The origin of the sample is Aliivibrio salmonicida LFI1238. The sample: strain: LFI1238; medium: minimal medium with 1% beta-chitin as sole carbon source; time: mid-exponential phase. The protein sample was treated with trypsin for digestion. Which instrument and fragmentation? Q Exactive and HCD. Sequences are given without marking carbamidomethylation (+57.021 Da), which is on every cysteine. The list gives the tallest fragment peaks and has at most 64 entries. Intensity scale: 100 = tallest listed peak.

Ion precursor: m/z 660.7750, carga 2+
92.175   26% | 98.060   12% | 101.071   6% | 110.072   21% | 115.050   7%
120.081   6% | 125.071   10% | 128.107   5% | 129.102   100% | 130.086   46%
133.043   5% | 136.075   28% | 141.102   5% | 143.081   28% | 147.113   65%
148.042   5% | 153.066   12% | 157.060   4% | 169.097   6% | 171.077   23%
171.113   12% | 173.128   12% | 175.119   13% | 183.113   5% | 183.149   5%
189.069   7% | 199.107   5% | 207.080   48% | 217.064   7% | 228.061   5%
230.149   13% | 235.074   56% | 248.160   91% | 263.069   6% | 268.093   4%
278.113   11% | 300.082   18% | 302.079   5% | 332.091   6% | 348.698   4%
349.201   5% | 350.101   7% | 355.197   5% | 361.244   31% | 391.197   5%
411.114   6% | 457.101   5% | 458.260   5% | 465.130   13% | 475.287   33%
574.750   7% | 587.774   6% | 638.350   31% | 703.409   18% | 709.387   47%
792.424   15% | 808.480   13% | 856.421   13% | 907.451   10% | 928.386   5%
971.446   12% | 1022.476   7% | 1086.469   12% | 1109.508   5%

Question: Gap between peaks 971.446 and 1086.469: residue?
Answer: The spacing comes out at 115.023. That corresponds to aspartate (D), residue mass 115.027.

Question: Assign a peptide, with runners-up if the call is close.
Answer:
* M[Oxidation]SDDM[Oxidation]AYNLTK, 99%

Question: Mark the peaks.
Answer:
y1: 147.113
y2: 248.160
y3: 361.244
y4: 475.287
y5: 638.350
y6: 709.387
y6²⁺: 355.197
y7: 856.421
y8: 971.446
y9: 1086.469
b2: 235.074
b3: 350.101
b4: 465.130
y1-H2O: 129.102
y1-NH3: 130.086
y2-H2O: 230.149
y4-NH3: 458.260
y7-CH4SO: 792.424
y8-CH4SO: 907.451
y9-CH4SO: 1022.476
y10-CH4SO: 1109.508
b2-CH4SO: 171.077
b2-H2O: 217.064
b3-H2O: 332.091
a2: 207.080
int. DM[Oxidation]: 263.069
int. YN: 278.113
int. YNL: 391.197
Imm-Y: 136.075

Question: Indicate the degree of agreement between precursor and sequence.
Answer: The mass error is -1.4 ppm, as the calculated m/z is 660.7760.

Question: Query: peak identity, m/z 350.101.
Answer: What appears at m/z 350.101 is b3, namely the first 3 residues (MSD), charge 1+.